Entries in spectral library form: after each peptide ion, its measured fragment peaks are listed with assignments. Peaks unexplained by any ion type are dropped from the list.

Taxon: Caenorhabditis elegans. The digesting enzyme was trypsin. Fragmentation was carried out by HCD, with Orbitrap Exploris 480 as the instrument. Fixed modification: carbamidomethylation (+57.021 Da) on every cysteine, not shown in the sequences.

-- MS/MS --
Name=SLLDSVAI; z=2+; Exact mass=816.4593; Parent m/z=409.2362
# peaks
132.101(999) (y1)
173.128(525) (a2)
201.123(165) (b2)
203.138(308) (y2)
314.207(118) (b3)
516.264(112) (b5)
Conf.: confident, 99%